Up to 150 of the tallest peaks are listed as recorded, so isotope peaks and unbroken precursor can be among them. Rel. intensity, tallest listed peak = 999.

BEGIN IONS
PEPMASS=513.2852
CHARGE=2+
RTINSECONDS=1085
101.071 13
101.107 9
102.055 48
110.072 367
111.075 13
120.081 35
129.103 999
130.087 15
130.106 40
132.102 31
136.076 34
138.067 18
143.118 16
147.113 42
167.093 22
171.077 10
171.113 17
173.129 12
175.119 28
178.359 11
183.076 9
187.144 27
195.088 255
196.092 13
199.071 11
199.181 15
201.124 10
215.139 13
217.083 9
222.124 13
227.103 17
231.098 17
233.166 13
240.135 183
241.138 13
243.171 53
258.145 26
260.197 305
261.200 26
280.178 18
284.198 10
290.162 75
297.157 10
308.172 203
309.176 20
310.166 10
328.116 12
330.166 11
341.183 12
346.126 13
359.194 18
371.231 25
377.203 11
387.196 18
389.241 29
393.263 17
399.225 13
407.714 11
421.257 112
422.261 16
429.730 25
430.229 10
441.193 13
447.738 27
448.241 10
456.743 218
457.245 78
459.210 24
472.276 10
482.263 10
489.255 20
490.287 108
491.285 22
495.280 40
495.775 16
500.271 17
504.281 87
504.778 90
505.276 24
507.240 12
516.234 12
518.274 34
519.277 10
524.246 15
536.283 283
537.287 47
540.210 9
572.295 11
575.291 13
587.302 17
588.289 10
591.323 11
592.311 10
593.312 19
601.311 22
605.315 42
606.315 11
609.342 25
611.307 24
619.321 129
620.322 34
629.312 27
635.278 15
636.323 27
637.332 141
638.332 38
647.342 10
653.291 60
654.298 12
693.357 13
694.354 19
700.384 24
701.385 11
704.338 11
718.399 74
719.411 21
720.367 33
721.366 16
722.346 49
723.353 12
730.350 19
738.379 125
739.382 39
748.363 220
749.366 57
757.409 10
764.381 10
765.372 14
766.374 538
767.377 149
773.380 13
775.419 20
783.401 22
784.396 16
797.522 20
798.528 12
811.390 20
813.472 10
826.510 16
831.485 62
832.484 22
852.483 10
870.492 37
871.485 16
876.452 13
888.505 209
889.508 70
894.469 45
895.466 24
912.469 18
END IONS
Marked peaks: 101.107: K immonium; 102.055: E immonium; 110.072: H immonium; 111.075: H immonium iso1; 132.102: y1; 143.118: int. GI-CO; 167.093: a2; 171.113: int. GI; 195.088: b2; 196.092: b2 iso1; 199.071: int. DT-H2O; 217.083: int. DT; 231.098: int. TE; 240.135: int. EK-H2O; 241.138: int. EK-H2O iso1; 243.171: y2-NH3; 258.145: int. EK; 260.197: y2; 261.200: y2 iso1; 280.178: a3; 284.198: int. GIL; 290.162: b3-H2O; 308.172: b3; 309.176: b3 iso1; 310.166: b6-H2O++; 328.116: int. DTE-H2O; 330.166: int. LDT; 341.183: int. TEK-H2O; 346.126: int. DTE; 359.194: int. TEK; 371.231: y3-H2O; 389.241: y3; 393.263: a4; 399.225: int. GILD; 421.257: b4; 422.261: b4 iso1; 447.738: b8++; 448.241: b8++ iso1; 459.210: int. LDTE; 472.276: y4-H2O; 490.287: y4; 504.281: precursor-H2O++; 504.778: precursor-NH3++; 505.276: precursor-NH3++ iso1; 518.274: b5-H2O; 519.277: b5-H2O iso1; 536.283: b5; 537.287: b5 iso1; 587.302: y5-H2O; 588.289: y5-NH3; 605.315: y5; 606.315: y5 iso1; 619.321: b6-H2O; 620.322: b6-H2O iso1; 637.332: b6; 638.332: b6 iso1; 700.384: y6-H2O; 701.385: y6-H2O iso1; 718.399: y6; 738.379: a7; 739.382: a7 iso1; 748.363: b7-H2O; 749.366: b7-H2O iso1; 766.374: b7; 767.377: b7 iso1; 813.472: y7-H2O; 831.485: y7; 832.484: y7 iso1; 870.492: y8-H2O; 876.452: b8-H2O; 888.505: y8; 889.508: y8 iso1; 894.469: b8; 895.466: b8 iso1
Hits:
1. HGILDTEKL 99%
Mods: none
Calculated mass: 1024.5553 Da
Intensity explained: 65%
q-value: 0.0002
Protein: Transcriptional regulator, LuxR family (VC_1213, Q9KSP3)
Measured neutral mass: 1024.556 Da
Stretches of unproven order: none

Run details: The material is from Vibrio cholerae O1 biovar El Tor str. N16961. Membrane fractions of Vibrio cholerae wild type, a glpG deletion mutant and an rssP insertion mutant were compared by label-free proteomics. The aim was to find proteins that need the rhomboid proteases GlpG or RssP for membrane localization. For digestion, trypsin was used. Tandem mass spectra were obtained on Orbitrap Fusion Lumos.